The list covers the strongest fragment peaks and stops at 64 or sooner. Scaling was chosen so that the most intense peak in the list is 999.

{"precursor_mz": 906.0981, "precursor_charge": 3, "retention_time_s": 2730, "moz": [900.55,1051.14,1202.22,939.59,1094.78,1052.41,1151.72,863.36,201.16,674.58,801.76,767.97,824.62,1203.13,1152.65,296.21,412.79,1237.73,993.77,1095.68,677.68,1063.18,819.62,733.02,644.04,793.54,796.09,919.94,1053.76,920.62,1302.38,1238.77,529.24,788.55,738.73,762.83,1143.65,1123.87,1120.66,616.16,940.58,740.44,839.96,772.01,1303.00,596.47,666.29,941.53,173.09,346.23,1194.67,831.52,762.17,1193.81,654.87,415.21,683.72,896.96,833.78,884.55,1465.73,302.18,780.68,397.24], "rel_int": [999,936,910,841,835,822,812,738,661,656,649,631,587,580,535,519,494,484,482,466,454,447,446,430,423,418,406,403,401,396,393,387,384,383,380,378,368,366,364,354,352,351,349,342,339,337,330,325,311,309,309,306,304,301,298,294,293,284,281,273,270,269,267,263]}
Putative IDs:
1) ISLTNSDM[+15.9949]NSDGDINALDFAM[+15.9949]LKAK (prob. 99%)
Modifications: oxidation on M8 and oxidation on M21 | Monoisotopic mass: 2715.2731 Da | Error: -0.2 ppm | Matched intensity: 52% | Bond coverage: 20 of 24 | Precursor neutral mass: 2715.272 Da | Residues whose order the peaks leave open: A20-L22, K23-K25
Explained peaks: [(346.23, "y3"), (677.68, "y6"), (824.62, "y7"), (939.59, "y8"), (1052.41, "y9"), (1123.87, "y10"), (1237.73, "y11"), (1465.73, "y13"), (762.17, "y14++"), (819.62, "y15++"), (863.36, "y16++"), (919.94, "y17++"), (993.77, "y18++"), (1051.14, "y19++"), (1094.78, "y20++"), (1151.72, "y21++"), (1202.22, "y22++"), (1302.38, "y24++"), (201.16, "b2"), (415.21, "b4"), (529.24, "b5"), (1194.67, "b11"), (683.72, "b13++"), (740.44, "b14++"), (397.24, "b4-H2O"), (173.09, "a2"), (900.55, "prec-H2O+++"), (940.58, "y8 isotope"), (1238.77, "y11 isotope")]

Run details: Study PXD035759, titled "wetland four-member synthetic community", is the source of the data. Conditions of this sample: organism: Ruminiclostridium cellulolyticum + Desulfovibrio vulgaris + Methanospirillum hungatei + Methanosaeta concilii; strain: H10 + Hildenborough + JF-1 + GP6; material: cells (quad-culture cell pellet); medium: modified VM medium with 10 g/L cellulose. Digestion enzyme: trypsin. The peptide ions were fragmented by HCD; the mass spectrometer was LTQ Orbitrap Elite. Fragment m/z values are accurate only to about 0.5.